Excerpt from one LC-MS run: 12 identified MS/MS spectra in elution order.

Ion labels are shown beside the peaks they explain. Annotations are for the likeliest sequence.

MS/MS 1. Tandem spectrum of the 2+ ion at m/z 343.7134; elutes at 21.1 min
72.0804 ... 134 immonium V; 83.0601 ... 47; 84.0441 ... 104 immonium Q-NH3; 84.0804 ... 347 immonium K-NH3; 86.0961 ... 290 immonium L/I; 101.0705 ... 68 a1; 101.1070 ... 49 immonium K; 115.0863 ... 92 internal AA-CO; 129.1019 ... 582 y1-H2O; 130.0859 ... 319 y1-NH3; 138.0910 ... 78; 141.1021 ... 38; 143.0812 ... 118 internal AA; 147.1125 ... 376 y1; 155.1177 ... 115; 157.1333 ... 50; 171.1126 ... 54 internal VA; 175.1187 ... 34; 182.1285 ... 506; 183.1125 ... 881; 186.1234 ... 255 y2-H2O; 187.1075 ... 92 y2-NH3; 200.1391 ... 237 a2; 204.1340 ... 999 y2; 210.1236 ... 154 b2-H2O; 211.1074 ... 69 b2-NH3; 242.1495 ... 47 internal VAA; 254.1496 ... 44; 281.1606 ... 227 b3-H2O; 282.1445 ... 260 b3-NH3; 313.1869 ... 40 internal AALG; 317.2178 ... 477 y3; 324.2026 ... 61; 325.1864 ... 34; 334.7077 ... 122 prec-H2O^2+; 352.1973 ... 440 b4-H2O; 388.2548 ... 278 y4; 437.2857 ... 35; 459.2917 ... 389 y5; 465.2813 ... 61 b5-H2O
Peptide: QVAALGK
Posterior probability: 99%
Modifications: none | Backbone bonds with an ion: 5 of 6 | Observed mass: 685.412 Da

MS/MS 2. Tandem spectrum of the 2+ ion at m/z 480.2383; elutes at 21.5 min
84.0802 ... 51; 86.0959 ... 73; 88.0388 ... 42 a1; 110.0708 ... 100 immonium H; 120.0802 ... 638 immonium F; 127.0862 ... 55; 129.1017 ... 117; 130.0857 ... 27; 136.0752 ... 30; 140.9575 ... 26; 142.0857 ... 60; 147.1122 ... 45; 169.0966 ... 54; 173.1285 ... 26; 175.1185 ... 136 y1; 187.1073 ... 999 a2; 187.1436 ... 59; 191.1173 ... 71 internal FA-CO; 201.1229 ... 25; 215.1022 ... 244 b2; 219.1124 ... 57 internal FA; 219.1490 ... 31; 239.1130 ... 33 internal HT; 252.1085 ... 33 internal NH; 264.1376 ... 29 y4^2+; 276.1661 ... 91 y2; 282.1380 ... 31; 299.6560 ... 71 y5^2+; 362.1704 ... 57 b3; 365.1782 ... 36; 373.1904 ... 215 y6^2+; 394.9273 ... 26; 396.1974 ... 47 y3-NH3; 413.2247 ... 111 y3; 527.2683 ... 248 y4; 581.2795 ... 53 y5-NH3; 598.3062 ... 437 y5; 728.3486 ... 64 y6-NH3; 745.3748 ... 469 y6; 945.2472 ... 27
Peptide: DVFANHTR
Posterior probability: 99%
Modifications: none | Backbone bonds with an ion: 6 of 7 | Observed mass: 958.462 Da

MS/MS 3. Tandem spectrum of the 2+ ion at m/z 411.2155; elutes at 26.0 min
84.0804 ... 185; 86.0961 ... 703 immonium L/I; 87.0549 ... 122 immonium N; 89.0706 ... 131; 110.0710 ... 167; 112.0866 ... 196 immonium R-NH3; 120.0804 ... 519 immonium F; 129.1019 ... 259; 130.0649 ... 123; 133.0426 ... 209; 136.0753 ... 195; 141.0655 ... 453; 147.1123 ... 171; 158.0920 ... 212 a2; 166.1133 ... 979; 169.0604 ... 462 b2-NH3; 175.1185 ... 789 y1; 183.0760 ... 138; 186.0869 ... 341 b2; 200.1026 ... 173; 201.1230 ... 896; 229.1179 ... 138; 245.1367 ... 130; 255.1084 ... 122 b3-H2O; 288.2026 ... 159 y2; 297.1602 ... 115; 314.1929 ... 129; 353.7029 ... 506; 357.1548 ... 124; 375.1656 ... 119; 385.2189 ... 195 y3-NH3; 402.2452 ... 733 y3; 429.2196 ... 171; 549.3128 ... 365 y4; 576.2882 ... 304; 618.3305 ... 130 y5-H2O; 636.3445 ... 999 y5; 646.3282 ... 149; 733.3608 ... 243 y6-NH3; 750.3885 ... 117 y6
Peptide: ANSFNLR
Posterior probability: 99%
Modifications: none | Backbone bonds with an ion: 6 of 6 | Observed mass: 820.416 Da

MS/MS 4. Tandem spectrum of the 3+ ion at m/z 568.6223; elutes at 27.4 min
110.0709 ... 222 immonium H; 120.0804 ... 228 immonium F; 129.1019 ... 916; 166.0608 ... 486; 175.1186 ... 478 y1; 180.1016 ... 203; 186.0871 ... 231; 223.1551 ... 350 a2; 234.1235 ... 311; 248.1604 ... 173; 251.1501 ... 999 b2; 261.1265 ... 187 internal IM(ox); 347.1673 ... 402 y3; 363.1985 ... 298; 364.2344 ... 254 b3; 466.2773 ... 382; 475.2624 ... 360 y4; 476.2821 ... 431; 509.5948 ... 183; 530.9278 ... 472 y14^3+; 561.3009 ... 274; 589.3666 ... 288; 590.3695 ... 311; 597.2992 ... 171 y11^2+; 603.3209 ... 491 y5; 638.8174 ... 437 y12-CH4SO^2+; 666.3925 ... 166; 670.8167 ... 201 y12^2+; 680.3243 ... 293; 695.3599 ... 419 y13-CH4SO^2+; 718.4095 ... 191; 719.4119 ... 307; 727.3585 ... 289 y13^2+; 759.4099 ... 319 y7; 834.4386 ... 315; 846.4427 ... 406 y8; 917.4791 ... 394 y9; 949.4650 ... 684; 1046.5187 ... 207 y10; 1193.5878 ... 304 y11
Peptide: IHIM(ox)FEASGVQKGDR
Posterior probability: 99%
Modifications: oxidation on M4 | Backbone bonds with an ion: 12 of 14 | Observed mass: 1702.845 Da
Another precursor seems to contribute: ANDDEILTSR [z=2] - 186.0871 b2, 363.1985 y3, 476.2821 y4, 589.3666 y5, 718.4095 y6

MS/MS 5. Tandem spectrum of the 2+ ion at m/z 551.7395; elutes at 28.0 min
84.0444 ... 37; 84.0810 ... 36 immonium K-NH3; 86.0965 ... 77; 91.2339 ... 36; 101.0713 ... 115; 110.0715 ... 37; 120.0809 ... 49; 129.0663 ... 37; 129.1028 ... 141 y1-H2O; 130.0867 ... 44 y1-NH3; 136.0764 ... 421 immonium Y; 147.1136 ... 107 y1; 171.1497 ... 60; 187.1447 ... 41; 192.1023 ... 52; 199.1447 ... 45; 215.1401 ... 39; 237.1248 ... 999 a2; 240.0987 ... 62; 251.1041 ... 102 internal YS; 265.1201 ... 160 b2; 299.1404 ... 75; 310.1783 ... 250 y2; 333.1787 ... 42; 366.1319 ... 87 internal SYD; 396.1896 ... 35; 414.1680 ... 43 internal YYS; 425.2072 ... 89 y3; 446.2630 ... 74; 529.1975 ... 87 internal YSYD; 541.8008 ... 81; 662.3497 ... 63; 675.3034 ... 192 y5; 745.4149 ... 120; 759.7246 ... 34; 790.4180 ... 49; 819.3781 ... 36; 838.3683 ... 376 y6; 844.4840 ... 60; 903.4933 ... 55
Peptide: TYYSYDYK
Posterior probability: 99%
Modifications: none | Backbone bonds with an ion: 5 of 7 | Observed mass: 1101.464 Da

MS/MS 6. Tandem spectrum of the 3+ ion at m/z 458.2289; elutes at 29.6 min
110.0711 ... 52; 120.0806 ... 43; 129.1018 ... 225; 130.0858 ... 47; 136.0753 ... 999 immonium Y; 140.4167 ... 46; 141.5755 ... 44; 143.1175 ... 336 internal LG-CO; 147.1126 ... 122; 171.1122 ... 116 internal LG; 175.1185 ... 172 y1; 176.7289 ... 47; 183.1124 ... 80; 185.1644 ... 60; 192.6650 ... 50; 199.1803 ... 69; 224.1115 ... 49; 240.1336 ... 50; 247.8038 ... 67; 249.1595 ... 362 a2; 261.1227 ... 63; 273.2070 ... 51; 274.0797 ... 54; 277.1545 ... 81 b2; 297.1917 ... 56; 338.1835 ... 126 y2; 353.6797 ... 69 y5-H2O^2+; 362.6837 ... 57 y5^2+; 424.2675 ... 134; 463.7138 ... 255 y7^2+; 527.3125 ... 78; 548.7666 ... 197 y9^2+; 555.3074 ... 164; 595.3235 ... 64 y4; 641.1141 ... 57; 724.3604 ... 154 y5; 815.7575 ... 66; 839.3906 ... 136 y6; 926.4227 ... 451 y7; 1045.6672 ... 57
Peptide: YLGLSDEEKYR
Posterior probability: 99%
Modifications: none | Backbone bonds with an ion: 7 of 10 | Observed mass: 1371.665 Da

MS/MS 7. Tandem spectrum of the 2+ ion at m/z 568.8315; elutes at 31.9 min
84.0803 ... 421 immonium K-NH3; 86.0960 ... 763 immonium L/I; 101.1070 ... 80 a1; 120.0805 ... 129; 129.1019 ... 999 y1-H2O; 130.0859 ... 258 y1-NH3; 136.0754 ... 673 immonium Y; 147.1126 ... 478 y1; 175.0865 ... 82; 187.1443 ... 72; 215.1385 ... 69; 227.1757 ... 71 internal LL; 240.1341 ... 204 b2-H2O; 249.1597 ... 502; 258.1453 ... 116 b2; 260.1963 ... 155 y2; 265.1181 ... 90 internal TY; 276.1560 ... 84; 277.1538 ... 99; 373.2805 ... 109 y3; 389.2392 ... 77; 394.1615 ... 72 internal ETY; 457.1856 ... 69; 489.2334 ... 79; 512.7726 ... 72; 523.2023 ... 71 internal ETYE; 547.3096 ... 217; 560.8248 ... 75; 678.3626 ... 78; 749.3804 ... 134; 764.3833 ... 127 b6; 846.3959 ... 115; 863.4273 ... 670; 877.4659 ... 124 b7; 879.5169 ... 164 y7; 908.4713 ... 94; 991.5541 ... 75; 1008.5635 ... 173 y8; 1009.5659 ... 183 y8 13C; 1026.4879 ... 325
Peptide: KETYELLLK
Posterior probability: 99%
Modifications: none | Backbone bonds with an ion: 5 of 8 | Observed mass: 1135.648 Da

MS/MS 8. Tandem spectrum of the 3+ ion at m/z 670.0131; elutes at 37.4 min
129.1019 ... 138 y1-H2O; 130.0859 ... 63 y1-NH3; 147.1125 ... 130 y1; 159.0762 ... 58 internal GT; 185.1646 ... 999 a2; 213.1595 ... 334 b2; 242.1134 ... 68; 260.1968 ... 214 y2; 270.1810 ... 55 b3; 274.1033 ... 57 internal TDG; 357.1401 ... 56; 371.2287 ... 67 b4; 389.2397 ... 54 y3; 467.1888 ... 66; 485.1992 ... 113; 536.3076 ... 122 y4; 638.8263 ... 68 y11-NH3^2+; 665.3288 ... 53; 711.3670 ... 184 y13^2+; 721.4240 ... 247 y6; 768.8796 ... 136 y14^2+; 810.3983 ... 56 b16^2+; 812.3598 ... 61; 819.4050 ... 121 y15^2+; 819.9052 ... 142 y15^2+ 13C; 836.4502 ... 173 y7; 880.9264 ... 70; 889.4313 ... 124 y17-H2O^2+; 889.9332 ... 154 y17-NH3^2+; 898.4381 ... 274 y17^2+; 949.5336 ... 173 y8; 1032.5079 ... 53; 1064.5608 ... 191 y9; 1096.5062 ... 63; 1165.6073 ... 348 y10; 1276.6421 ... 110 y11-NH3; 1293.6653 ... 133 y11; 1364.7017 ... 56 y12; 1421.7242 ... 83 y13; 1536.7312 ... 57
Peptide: VLGTTDGAQTDLDGKFELK
Posterior probability: 99%
Modifications: none | Backbone bonds with an ion: 16 of 18 | Observed mass: 2007.017 Da

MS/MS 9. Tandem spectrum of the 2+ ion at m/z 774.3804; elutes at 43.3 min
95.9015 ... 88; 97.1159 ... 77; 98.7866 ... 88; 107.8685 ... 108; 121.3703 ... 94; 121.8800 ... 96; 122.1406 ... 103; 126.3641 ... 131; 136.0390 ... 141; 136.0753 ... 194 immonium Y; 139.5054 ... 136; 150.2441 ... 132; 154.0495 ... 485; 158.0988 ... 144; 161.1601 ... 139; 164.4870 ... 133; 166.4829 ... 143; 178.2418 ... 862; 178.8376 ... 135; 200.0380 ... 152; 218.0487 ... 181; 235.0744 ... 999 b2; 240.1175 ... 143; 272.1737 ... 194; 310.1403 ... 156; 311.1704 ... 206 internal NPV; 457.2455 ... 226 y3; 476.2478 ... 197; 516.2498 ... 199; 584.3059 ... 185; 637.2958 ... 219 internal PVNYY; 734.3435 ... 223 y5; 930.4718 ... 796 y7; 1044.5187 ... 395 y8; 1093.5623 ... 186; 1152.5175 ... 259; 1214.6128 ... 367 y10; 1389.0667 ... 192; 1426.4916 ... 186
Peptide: SM(ox)VGLNPVNYYFK
Posterior probability: 99%
Modifications: oxidation on M2 | Backbone bonds with an ion: 6 of 12 | Observed mass: 1546.746 Da

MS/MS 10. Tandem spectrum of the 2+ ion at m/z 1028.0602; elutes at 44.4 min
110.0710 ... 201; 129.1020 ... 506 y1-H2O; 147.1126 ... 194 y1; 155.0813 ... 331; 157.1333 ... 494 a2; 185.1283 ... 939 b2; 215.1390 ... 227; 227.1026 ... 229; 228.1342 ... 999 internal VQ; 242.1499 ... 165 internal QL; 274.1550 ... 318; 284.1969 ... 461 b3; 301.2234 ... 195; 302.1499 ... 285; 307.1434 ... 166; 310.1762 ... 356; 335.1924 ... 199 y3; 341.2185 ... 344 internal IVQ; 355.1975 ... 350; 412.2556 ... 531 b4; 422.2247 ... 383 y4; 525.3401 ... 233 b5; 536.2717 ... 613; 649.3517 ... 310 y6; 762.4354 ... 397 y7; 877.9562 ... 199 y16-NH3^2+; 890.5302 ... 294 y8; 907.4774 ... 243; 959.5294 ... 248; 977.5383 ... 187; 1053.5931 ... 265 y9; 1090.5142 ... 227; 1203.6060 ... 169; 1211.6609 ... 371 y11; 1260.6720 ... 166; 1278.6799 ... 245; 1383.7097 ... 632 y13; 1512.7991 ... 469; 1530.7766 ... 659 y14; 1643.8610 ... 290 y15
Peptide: AIVQLFGDSAYKLNISSTK
Posterior probability: 99%
Modifications: none | Backbone bonds with an ion: 13 of 18 | Observed mass: 2054.106 Da

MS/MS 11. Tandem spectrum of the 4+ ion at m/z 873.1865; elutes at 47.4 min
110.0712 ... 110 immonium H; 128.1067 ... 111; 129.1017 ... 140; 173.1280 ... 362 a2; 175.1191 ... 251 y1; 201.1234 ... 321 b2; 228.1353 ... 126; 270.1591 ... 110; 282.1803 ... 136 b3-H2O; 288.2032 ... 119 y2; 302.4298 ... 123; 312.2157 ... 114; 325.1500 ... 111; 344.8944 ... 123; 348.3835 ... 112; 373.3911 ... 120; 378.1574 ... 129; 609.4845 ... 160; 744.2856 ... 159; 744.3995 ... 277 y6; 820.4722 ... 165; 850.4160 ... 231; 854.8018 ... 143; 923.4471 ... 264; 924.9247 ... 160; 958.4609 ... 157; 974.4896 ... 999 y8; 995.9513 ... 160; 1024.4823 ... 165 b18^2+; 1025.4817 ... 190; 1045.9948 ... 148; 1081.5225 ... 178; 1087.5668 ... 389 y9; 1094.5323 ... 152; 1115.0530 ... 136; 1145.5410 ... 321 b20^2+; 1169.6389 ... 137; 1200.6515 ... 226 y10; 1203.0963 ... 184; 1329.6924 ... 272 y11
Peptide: VTVGEVEHPM(ox)TEAHSIQWIELITENNEVLR
Posterior probability: 90%
Modifications: oxidation on M10 | Backbone bonds with an ion: 9 of 29 | Observed mass: 3488.717 Da

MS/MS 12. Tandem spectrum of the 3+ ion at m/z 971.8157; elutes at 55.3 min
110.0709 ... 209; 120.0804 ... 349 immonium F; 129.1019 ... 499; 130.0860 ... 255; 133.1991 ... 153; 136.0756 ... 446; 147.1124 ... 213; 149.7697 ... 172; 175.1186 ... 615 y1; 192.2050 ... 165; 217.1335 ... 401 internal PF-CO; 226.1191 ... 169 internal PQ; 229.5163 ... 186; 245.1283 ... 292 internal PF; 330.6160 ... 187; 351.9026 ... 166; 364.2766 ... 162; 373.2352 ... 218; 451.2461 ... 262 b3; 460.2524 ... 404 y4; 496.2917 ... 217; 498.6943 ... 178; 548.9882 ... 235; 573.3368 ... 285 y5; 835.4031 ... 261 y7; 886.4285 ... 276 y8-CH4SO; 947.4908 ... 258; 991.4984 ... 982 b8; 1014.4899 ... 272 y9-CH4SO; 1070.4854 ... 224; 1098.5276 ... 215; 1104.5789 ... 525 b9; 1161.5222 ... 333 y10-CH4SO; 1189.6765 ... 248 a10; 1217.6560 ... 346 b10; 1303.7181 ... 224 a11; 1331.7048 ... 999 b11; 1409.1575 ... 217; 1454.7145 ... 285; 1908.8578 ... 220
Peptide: FFRPQLSDLINPFLM(ox)QDM(ox)DIAVDR
Posterior probability: 90%
Modifications: oxidation on M15 and oxidation on M18 | Backbone bonds with an ion: 9 of 23 | Observed mass: 2912.425 Da

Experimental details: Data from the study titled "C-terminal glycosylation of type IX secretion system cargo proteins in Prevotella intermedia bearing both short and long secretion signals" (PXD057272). The specimen is from Prevotella intermedia ATCC 25611 = DSM 20706. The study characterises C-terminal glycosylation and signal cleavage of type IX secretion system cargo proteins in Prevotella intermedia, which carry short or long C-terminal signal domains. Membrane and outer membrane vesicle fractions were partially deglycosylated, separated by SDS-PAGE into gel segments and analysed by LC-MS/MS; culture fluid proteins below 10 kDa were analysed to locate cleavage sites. The sample: strain: ATCC 25611; medium: brain-heart infusion and tryptic soy broth with hemin, vitamin K and cysteine; time: 24 h growth. Enzymatic digestion was performed using trypsin. For these measurements the instrument was Orbitrap Fusion Lumos.